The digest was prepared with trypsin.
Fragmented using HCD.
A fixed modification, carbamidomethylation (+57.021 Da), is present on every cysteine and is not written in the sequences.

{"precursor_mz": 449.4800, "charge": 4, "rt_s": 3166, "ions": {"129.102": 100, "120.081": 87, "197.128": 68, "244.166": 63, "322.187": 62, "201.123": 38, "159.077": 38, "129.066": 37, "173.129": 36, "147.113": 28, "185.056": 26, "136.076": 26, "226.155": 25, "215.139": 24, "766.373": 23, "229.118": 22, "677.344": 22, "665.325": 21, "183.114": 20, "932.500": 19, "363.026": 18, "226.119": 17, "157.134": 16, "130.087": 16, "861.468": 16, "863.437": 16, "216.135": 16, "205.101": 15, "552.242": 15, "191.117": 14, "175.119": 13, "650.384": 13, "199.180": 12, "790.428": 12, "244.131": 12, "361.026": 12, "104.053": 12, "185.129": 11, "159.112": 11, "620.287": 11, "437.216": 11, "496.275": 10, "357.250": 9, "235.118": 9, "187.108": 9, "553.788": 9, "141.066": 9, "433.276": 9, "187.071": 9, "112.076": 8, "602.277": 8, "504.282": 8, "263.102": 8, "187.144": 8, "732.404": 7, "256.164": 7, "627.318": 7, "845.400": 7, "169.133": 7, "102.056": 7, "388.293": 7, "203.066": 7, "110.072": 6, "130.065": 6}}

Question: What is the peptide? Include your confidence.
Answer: EILDAFDKMCSKLPK, 90%

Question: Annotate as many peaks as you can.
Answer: 102.056 -> a1 | 104.053 -> immonium M | 120.081 -> immonium F | 129.102 -> y1-H2O | 130.087 -> y1-NH3 | 147.113 -> y1 | 215.139 -> a2 | 226.155 -> y2-H2O | 244.166 -> y2 | 357.250 -> y3 | 496.275 -> y8^2+ | 553.788 -> y9^2+ | 627.318 -> y10^2+ | 732.404 -> y6

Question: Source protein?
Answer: Prosaposin (PSAP, P07602), residues 337 to 351.

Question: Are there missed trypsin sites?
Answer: 2 (after K8 and K12).

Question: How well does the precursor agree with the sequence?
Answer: Computed m/z 449.4837, giving -8.2 ppm error.